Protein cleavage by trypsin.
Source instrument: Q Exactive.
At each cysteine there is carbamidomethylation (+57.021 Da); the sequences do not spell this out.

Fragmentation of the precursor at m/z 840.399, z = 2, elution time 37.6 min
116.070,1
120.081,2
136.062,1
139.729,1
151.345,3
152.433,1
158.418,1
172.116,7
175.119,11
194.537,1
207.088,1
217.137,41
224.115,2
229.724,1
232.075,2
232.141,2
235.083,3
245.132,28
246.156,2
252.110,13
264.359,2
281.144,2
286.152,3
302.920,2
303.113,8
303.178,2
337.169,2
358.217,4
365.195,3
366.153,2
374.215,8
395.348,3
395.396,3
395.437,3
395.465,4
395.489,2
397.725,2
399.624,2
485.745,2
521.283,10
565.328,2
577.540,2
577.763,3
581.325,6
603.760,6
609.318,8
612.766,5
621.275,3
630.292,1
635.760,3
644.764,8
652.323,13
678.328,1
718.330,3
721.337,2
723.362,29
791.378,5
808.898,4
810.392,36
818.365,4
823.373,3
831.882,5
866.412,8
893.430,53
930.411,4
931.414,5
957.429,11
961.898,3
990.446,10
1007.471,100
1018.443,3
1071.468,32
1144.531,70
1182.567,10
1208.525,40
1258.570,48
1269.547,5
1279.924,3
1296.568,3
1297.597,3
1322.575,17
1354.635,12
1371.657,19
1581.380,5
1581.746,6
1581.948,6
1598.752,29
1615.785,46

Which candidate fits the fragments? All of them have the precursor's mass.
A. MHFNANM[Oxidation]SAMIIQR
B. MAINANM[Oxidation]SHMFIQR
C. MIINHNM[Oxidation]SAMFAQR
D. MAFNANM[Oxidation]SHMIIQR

C, which is MIINHNM[Oxidation]SAMFAQR. b and y ions with a match: 2 for A, 2 for B, 15 for C and 2 for D.

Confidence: very high
Marked peaks: 175.119 y1, 303.178 y2, 374.215 y3, 521.283 y4, 652.323 y5, 810.392 y7, 1071.468 y9, 1208.525 y10, 1322.575 y11, 718.330 y12(2+), 245.132 b2, 358.217 b3, 609.318 b5, 723.362 b6, 957.429 b8, 286.152 y2-NH3, 893.430 y8-CH4SO, 1007.471 y9-CH4SO, 1144.531 y10-CH4SO, 1258.570 y11-CH4SO, 1371.657 y12-CH4SO, 217.137 a2, 581.325 a5, 831.882 prec-NH3(2+), 365.195 internal-INH, 366.153 internal-NHN, 120.081 F immonium